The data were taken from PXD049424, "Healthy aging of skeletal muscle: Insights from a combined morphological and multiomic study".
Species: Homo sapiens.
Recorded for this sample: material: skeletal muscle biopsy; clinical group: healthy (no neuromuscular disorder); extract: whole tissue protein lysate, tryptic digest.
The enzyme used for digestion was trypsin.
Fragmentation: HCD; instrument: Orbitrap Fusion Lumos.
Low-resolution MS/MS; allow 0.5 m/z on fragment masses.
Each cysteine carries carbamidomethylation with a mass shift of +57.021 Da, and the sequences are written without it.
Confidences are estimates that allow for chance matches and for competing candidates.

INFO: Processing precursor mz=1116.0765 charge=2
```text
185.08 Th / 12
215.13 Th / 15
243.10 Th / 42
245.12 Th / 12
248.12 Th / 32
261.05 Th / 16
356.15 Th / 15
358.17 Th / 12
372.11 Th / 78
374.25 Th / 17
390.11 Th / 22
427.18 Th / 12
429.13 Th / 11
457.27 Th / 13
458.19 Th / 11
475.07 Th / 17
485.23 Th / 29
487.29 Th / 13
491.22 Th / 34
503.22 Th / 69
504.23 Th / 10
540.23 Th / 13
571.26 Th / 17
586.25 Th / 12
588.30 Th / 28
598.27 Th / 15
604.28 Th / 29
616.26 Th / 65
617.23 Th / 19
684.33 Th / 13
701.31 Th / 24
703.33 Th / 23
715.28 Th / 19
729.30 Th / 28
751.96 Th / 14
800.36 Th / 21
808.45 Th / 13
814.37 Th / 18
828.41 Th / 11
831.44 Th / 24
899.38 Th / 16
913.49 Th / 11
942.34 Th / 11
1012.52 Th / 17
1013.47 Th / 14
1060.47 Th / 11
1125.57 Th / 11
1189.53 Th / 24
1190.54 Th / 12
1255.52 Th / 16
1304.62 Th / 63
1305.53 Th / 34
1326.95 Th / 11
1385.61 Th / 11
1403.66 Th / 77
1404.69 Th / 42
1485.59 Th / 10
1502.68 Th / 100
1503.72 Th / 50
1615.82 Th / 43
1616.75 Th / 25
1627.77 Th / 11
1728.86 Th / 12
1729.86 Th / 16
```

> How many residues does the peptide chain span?
The peptide is 20 residues long.

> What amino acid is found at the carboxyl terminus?
K, lysine.

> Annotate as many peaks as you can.
215.13 [a2]; 243.10 [b2]; 248.12 [y2]; 372.11 [b3]; 485.23 [b4-H2O]; 491.22 [y5]; 503.22 [b4]; 504.23 [b4 isotope]; 586.25 [y6-H2O or y11-H2O++]; 588.30 [a5]; 598.27 [b5-H2O]; 604.28 [y6]; 616.26 [b5]; 617.23 [b5 isotope]; 701.31 [a6]; 703.33 [y7]; 729.30 [b6]; 751.96 [y14++]; 800.36 [a7]; 808.45 [y15++]; 814.37 [b14++ or y8-NH3]; 828.41 [b7]; 831.44 [y8]; 1060.47 [y10]; 1189.53 [y11]; 1190.54 [y11 isotope]; 1304.62 [y12]; 1305.53 [y12 isotope]; 1385.61 [y13-H2O]; 1403.66 [y13]; 1404.69 [y13 isotope]; 1502.68 [y14]; 1503.72 [y14 isotope]; 1615.82 [y15]; 1616.75 [y15 isotope]; 1627.77 [b14]; 1728.86 [y16]

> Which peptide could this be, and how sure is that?
LEEMLIVVDENDKVIGADTK (confident, 99%)